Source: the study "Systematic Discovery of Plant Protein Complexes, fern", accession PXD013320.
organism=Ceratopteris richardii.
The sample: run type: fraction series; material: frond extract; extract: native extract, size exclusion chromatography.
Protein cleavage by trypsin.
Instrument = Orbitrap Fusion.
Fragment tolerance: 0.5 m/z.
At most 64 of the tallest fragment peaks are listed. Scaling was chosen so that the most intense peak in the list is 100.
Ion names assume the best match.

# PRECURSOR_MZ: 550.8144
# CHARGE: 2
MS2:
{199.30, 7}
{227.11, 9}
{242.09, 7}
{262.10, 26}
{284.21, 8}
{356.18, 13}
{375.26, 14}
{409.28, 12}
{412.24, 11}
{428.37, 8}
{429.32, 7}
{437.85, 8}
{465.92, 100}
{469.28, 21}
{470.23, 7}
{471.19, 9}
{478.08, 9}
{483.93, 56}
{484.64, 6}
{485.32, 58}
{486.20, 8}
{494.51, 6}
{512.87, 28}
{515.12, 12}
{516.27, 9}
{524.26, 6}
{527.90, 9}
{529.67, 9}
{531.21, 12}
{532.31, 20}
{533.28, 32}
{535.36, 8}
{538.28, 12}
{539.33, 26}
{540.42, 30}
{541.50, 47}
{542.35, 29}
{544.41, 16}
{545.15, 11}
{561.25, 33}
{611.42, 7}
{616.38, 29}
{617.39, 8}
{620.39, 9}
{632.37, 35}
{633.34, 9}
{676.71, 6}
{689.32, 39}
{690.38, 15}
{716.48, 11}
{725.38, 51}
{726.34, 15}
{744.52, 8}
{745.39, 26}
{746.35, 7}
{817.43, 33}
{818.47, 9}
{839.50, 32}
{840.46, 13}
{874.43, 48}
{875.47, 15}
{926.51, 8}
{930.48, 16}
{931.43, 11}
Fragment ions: y2 (262.10), b3 (284.21), y3 (375.26), y6++ (409.28), b4 (412.24), y7++ (465.92), b5 (540.42), precursor-H2O++ (541.50), y4 (561.25), y5 (689.32), y5 isotope (690.38), y6 (817.43), y6 isotope (818.47), b7 (839.50), b7 isotope (840.46), b8 (926.51), y7 (930.48), y7 isotope (931.43)
Best match: GILQQWISR (confidence 0.99)
PTMs: none
Formula: C50H81N15O13
Monoisotopic mass: 1099.6138 Da
Mass error: +0.4 ppm
Matched intensity: 38%
Bonds covered: 7 of 8
Measured neutral mass: 1099.614 Da